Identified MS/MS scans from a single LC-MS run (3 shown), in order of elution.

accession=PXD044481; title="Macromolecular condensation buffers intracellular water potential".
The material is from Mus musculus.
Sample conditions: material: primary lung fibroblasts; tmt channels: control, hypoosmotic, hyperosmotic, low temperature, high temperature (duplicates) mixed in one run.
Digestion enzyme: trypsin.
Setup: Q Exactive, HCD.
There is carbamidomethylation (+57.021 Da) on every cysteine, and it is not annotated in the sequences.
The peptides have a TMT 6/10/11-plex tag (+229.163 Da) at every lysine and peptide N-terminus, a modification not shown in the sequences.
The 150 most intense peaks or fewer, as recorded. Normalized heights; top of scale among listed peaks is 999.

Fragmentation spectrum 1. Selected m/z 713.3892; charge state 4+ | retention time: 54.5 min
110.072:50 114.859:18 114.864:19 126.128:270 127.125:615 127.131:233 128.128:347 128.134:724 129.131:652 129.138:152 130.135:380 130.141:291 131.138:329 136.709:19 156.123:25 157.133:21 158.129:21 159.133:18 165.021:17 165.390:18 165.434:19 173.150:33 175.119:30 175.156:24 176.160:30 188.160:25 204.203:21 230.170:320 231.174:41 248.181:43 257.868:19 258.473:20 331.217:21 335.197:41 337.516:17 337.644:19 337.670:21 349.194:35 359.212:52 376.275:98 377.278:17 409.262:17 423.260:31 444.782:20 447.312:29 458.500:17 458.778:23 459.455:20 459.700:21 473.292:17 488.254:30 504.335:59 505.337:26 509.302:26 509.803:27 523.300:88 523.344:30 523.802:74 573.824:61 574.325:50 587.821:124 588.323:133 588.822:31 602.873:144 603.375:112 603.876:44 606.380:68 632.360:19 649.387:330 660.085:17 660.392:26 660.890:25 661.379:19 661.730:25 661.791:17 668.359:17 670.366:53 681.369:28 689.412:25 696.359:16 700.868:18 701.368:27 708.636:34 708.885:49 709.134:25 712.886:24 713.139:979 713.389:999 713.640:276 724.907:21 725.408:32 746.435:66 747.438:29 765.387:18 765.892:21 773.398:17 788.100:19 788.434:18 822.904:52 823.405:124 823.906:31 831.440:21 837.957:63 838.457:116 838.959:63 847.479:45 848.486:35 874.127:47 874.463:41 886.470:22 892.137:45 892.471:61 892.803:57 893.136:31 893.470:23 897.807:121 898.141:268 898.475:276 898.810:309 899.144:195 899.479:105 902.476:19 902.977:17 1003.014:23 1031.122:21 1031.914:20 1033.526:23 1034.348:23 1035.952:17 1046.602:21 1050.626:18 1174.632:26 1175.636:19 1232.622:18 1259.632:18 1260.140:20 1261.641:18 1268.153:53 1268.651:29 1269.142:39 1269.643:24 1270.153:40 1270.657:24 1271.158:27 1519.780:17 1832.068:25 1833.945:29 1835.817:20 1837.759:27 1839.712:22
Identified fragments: y1 at 376.28 | y2 at 447.31 | y3 at 504.34 | y5 at 689.41 | y6 at 746.44 | y7 at 847.48 | y8++ at 602.87 | y9++ at 660.39 | y10++ at 724.91 | y12++ at 837.96 | y13++ at 902.48 | b1 at 359.21 | b2 at 488.25 | b3++ at 423.26 | b4++ at 458.78 | b5++ at 523.30 | b6 at 1174.63 | b6++ at 587.82 | b8++ at 700.87 | b9++ at 765.39 | b10++ at 822.90 | a1 at 331.22 | precursor-NH3++++ at 708.64 | precursor++++ at 712.89 | tag ion at 230.17 | reporter at 126.13 | reporter at 127.13 | reporter at 127.13 | reporter at 128.13 | reporter at 128.13 | reporter at 129.13 | reporter at 129.14 | reporter at 130.14 | reporter at 130.14 | reporter at 131.14 | tag ion M+1 at 231.17 | y1 M+1 at 377.28 | y3 M+1 at 505.34 | b5++ M+1 at 523.80 | b6++ M+1 at 588.32 | b6++ M+2 at 588.82 | y8++ M+1 at 603.38 | y8++ M+2 at 603.88 | y9++ M+1 at 660.89 | b8++ M+1 at 701.37 | precursor-NH3++++ M+1 at 708.89 | precursor-NH3++++ M+2 at 709.13 | precursor++++ M+1 at 713.14 | precursor++++ M+2 at 713.39 | precursor++++ M+3 at 713.64 | y10++ M+1 at 725.41 | y6 M+1 at 747.44 | b9++ M+1 at 765.89 | b10++ M+1 at 823.41 | b10++ M+2 at 823.91 | y12++ M+1 at 838.46 | y12++ M+2 at 838.96 | y7 M+1 at 848.49 | y13++ M+1 at 902.98 | b6 M+1 at 1175.64
Peptide call: EEKAEEPEEDKTGGQGAK at M+2 (very strong)
Explained intensity: 70% | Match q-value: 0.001 | Precursor neutral mass: 2849.528 Da (M+2 peak)

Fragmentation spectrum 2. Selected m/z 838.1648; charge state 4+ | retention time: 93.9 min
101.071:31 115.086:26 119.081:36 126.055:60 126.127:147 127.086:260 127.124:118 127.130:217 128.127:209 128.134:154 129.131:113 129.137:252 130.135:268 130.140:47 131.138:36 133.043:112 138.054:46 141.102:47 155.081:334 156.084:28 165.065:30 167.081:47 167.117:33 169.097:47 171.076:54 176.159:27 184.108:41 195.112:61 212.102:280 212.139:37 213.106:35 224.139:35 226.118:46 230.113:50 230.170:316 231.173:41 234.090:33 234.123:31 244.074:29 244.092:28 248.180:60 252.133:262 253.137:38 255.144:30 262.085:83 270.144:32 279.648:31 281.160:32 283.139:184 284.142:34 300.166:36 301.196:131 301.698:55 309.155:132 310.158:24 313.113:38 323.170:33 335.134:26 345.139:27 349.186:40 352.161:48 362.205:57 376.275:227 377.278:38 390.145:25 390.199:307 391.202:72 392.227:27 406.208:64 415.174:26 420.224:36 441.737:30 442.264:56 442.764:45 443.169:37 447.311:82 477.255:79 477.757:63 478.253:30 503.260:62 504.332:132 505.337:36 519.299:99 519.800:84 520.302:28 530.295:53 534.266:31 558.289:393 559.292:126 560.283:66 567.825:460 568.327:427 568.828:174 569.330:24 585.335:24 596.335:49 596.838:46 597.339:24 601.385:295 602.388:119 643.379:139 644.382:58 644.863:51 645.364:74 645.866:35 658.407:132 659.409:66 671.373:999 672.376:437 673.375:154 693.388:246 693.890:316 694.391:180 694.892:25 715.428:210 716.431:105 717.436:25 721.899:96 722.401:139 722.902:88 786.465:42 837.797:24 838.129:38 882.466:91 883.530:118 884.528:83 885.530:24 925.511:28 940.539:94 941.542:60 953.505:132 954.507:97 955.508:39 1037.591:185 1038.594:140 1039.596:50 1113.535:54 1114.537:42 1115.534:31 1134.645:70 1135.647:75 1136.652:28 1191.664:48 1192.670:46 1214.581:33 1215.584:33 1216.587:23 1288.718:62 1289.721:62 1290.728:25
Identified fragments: y1 at 376.28 | y2 at 447.31 | y3 at 504.33 | y4 at 601.39 | y4++ at 301.20 | y5 at 658.41 | y6 at 715.43 | y7 at 786.47 | y8++ at 442.26 | y9 at 940.54 | y10 at 1037.59 | y10++ at 519.30 | y11 at 1134.65 | y11++ at 567.83 | y12 at 1191.66 | y12++ at 596.34 | y13 at 1288.72 | y13++ at 644.86 | y14++ at 693.39 | y15++ at 721.90 | b1 at 390.20 | b3 at 558.29 | b4 at 671.37 | b6 at 882.47 | b7 at 953.51 | b8 at 1113.54 | b9 at 1214.58 | a1 at 362.21 | a3 at 530.30 | a4 at 643.38 | a7 at 925.51 | GP-CO internal at 127.09 | PA-CO internal at 141.10 | GP internal at 155.08 | PP-CO internal at 167.12 | PA internal at 169.10 | PN-CO internal at 184.11 | PP internal at 195.11 | PN internal at 212.10 | GPA internal at 226.12 | TQ internal at 230.11 | CT-CO internal at 234.09 | CT-H2O internal at 244.07 | QD internal at 244.09 | GPP internal at 252.13 | CT internal at 262.09 | PNA internal at 283.14 | GPPG internal at 309.16 | PGPA internal at 323.17 | TQD internal at 345.14 | PPGP internal at 349.19 | CTQ internal at 390.15 | PGPPG internal at 406.21 | PPGPA internal at 420.22 | PNAC internal at 443.17 | PPGPPG internal at 503.26 | immonium Q at 101.07 | immonium C(cam) at 133.04 | tag ion at 230.17 | reporter at 126.13 | reporter at 127.12 | reporter at 127.13 | reporter at 128.13 | reporter at 128.13 | reporter at 129.13 | reporter at 129.14 | reporter at 130.14 | reporter at 130.14 | reporter at 131.14 | GP internal M+1 at 156.08 | PN internal M+1 at 213.11 | tag ion M+1 at 231.17 | GPP internal M+1 at 253.14 | PNA internal M+1 at 284.14 | y4++ M+1 at 301.70 | GPPG internal M+1 at 310.16 | y1 M+1 at 377.28 | b1 M+1 at 391.20 | y8++ M+1 at 442.76 | y3 M+1 at 505.34 | y10++ M+1 at 519.80 | y10++ M+2 at 520.30 | b3 M+1 at 559.29 | y11++ M+1 at 568.33 | y11++ M+2 at 568.83 | y11++ M+3 at 569.33 | y12++ M+1 at 596.84 | y12++ M+2 at 597.34 | y4 M+1 at 602.39 | a4 M+1 at 644.38 | y13++ M+1 at 645.36 | y13++ M+2 at 645.87 | y5 M+1 at 659.41 | b4 M+1 at 672.38 | b4 M+2 at 673.38 | y14++ M+1 at 693.89 | y14++ M+2 at 694.39 | y14++ M+3 at 694.89 | y6 M+1 at 716.43 | y6 M+2 at 717.44 | y15++ M+1 at 722.40 | y15++ M+2 at 722.90 | y9 M+1 at 941.54 | b7 M+1 at 954.51 | b7 M+2 at 955.51 | y10 M+1 at 1038.59 | y10 M+2 at 1039.60 | b8 M+1 at 1114.54 | b8 M+2 at 1115.53 | y11 M+1 at 1135.65 | y11 M+2 at 1136.65 | y12 M+1 at 1192.67 | b9 M+1 at 1215.58 | b9 M+2 at 1216.59 | y13 M+1 at 1289.72 | y13 M+2 at 1290.73
Peptide call: CPALPNACTCTQDSVGPPGPPGPAGGPGAK at M+3 (very strong)
Explained intensity: 90% | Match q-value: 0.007 | Precursor neutral mass: 3348.630 Da (M+3 peak)

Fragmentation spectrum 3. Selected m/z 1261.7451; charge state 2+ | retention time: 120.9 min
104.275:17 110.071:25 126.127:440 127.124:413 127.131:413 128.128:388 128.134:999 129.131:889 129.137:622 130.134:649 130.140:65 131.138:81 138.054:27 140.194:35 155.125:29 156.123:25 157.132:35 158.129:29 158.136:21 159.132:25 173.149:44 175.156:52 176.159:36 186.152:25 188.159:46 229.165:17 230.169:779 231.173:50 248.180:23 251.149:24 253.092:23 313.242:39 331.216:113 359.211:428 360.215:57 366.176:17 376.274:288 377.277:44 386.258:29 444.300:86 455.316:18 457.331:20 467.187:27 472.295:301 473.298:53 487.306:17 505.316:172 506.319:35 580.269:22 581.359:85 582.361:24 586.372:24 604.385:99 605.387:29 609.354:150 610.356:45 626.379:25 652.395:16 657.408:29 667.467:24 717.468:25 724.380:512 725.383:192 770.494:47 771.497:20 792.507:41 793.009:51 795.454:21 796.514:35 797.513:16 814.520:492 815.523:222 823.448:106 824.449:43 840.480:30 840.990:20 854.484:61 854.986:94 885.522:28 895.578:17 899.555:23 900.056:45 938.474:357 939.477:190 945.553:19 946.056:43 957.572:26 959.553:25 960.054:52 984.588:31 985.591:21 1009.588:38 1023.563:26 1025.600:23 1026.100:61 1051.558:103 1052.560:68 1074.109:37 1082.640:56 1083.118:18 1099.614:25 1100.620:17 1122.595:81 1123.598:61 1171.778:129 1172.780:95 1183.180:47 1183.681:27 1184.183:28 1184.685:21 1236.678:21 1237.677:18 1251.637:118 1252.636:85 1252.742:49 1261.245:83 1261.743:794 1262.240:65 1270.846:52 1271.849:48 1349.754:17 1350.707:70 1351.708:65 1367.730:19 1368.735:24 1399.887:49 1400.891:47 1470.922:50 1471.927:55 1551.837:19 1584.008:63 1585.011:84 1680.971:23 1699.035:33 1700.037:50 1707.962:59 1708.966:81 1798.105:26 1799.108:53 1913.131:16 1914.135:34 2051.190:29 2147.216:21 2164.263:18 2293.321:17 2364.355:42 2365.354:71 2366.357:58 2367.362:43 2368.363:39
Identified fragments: y1 at 376.27 | y2 at 505.32 | y3 at 604.39 | y4 at 717.47 | y5 at 814.52 | y6 at 1171.78 | y7 at 1270.85 | y8 at 1399.89 | y9 at 1470.92 | y10 at 1584.01 | y10++ at 792.51 | y11 at 1699.04 | y12 at 1798.11 | y12++ at 899.56 | y13 at 1913.13 | y14++ at 1025.60 | b1 at 359.21 | b2 at 472.30 | b3 at 609.35 | b4 at 724.38 | b5 at 823.45 | b6 at 938.47 | b7 at 1051.56 | b8 at 1122.60 | b9 at 1251.64 | b10 at 1350.71 | b11 at 1707.96 | b11++ at 854.48 | b13++ at 959.55 | y2-H2O at 487.31 | y3-H2O at 586.37 | y5-H2O at 796.51 | a1 at 331.22 | a2 at 444.30 | a3 at 581.36 | a5 at 795.45 | a7 at 1023.56 | precursor++ at 1261.25 | LH internal at 251.15 | HD internal at 253.09 | LHD internal at 366.18 | KP internal at 455.32 | VK internal at 457.33 | HDVD internal at 467.19 | AEVK internal at 657.41 | VKPL internal at 667.47 | immonium H at 110.07 | tag ion at 230.17 | reporter at 126.13 | reporter at 127.12 | reporter at 127.13 | reporter at 128.13 | reporter at 128.13 | reporter at 129.13 | reporter at 129.14 | reporter at 130.13 | reporter at 130.14 | reporter at 131.14 | tag ion M+1 at 231.17 | b1 M+1 at 360.22 | y1 M+1 at 377.28 | b2 M+1 at 473.30 | y2 M+1 at 506.32 | a3 M+1 at 582.36 | y3 M+1 at 605.39 | b3 M+1 at 610.36 | b4 M+1 at 725.38 | y10++ M+1 at 793.01 | y5-H2O M+1 at 797.51 | y5 M+1 at 815.52 | b5 M+1 at 824.45 | b11++ M+1 at 854.99 | y12++ M+1 at 900.06 | b6 M+1 at 939.48 | b13++ M+1 at 960.05 | y14++ M+1 at 1026.10 | b7 M+1 at 1052.56 | b8 M+1 at 1123.60 | y6 M+1 at 1172.78 | b9 M+1 at 1252.64 | precursor++ M+1 at 1261.74 | precursor++ M+2 at 1262.24 | y7 M+1 at 1271.85 | b10 M+1 at 1351.71 | y8 M+1 at 1400.89 | y9 M+1 at 1471.93 | y10 M+1 at 1585.01 | y11 M+1 at 1700.04 | b11 M+1 at 1708.97 | y12 M+1 at 1799.11 | y13 M+1 at 1914.14
Peptide call: ELHDVDLAEVKPLVEK at M+1 (very strong)
Explained intensity: 88% | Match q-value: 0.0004 | Precursor neutral mass: 2521.476 Da (M+1 peak)